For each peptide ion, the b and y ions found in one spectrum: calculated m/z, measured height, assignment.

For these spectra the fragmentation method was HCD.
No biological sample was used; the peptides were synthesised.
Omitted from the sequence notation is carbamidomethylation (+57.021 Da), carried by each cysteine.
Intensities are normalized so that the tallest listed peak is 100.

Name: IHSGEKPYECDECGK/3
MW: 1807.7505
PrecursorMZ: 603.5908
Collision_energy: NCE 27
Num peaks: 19
147.113 1 y1
204.134 2 y2
251.150 32 b2
338.182 3 b3
364.165 3 y3
493.208 3 y4
521.254 1 b9^2+
579.216 7 y9^2+
608.234 1 y5
643.263 3 y10^2+
652.341 2 b6
658.782 3 b11^2+
736.295 9 y12^2+
768.265 4 y6
779.811 100 y13^2+
848.341 4 y14^2+
897.308 3 y7
1060.371 2 y8
1157.424 9 y9

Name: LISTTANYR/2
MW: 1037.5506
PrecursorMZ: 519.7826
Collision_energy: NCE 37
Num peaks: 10
175.119 24 y1
227.175 9 b2
314.207 2 b3
338.182 5 y2
452.225 4 y3
523.262 9 y4
624.310 15 y5
725.358 15 y6
812.390 100 y7
925.474 7 y8

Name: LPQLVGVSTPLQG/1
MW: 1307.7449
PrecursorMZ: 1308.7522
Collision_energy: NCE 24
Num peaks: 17
339.203 12 b3
414.235 28 y4
452.287 9 b4
515.282 15 y5
551.355 28 b5
602.314 7 y6
608.377 14 b6
707.445 100 b7
758.404 40 y8
794.477 27 b8
857.473 10 y9
895.525 94 b9
970.557 9 y10
1098.615 10 y11
1105.662 20 b11
1195.668 9 y12
1233.720 47 b12

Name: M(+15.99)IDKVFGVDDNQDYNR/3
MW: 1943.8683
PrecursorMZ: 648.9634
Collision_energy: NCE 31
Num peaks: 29
175.119 16 y1
261.127 18 b2
289.162 24 y2
348.159 2 y5^2+
376.154 11 b3
404.207 9 b7^2+
405.180 2 y6^2+
452.225 72 y3
453.741 3 b8^2+
504.249 13 b4
511.255 4 b9^2+
567.252 100 y4
568.768 4 b10^2+
603.317 32 b5
625.790 2 b11^2+
689.819 2 b12^2+
695.311 50 y5
750.385 19 b6
807.407 54 b7
809.354 42 y6
842.882 5 y14^2+
906.475 13 b8
924.381 41 y7
1039.408 64 y8
1136.529 8 b10
1138.476 2 y9
1195.497 10 y10
1250.572 2 b11
1342.566 5 y11

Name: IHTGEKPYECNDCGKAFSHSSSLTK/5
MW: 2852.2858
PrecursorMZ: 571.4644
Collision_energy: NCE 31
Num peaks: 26
147.113 32 y1
248.160 21 y2
251.150 100 b2
352.198 11 b3
380.203 6 y7^2+
423.719 8 y8^2+
448.277 8 y4
470.566 27 y13^3+
532.772 15 y10^2+
535.309 19 y5
538.262 15 b5
600.266 9 y16^3+
622.341 44 y6
625.330 17 y12^2+
643.281 6 y17^3+
705.346 14 y13^2+
722.812 6 b12^2+
729.986 33 y19^3+
759.400 7 y7
762.859 9 y14^2+
819.881 8 y15^2+
846.432 8 y8
899.896 9 y16^2+
964.417 6 y17^2+
993.500 7 y9
1064.537 8 y10

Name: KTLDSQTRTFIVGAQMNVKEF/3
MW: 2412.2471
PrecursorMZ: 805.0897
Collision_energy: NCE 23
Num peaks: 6
423.224 33 y3
695.888 33 b12^2+
823.947 33 b15^2+
946.488 67 b17^2+
996.023 100 b18^2+
1143.083 67 y20^2+

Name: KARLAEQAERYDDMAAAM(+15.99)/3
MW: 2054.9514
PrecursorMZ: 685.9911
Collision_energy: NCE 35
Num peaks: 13
166.053 100 y1
237.090 44 y2
308.127 6 y3
356.240 3 b3
577.325 3 b10^2+
669.404 3 b6
716.371 14 b12^2+
773.884 49 b13^2+
839.404 15 b14^2+
874.923 28 b15^2+
910.441 25 b16^2+
945.960 10 b17^2+
997.543 1 b9

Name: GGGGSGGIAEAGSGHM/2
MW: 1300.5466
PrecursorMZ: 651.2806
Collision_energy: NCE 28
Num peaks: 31
115.050 1 b2
150.058 1 y1
172.072 3 b3
229.093 8 b4
287.117 8 y2
316.125 14 b5
344.139 7 y3
373.147 5 b6
430.168 5 b7
431.171 9 y4
465.211 2 y10^2+
488.192 32 y5
493.722 1 y11^2+
537.238 2 y12^2+
543.252 12 b8
559.229 38 y6
565.748 4 y13^2+
576.755 5 b15^2+
594.259 6 y14^2+
614.289 5 b9
622.770 2 y15^2+
688.272 34 y7
743.332 5 b10
759.309 100 y8
814.369 3 b11
872.393 17 y9
929.415 25 y10
958.422 1 b13
986.436 40 y11
1073.468 12 y12
1130.490 2 y13

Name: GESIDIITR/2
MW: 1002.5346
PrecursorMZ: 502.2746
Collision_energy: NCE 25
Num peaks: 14
175.119 2 y1
187.071 39 b2
274.103 19 b3
276.167 13 y2
365.727 1 y6^2+
387.187 4 b4
389.251 23 y3
409.243 5 y7^2+
502.335 26 y4
615.298 3 b6
617.362 100 y5
728.383 1 b7
730.446 23 y6
817.478 81 y7

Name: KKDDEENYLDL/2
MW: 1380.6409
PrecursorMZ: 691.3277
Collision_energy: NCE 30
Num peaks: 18
132.102 28 y1
247.129 100 y2
257.197 7 b2
360.213 13 y3
372.224 6 b3
430.193 14 b7^2+
487.251 17 b4
511.725 52 b8^2+
523.276 4 y4
568.267 29 b9^2+
616.294 11 b5
625.780 89 b10^2+
745.336 18 b6
859.379 38 b7
1022.443 64 b8
1135.527 42 b9
1250.554 16 b10
1253.553 1 y10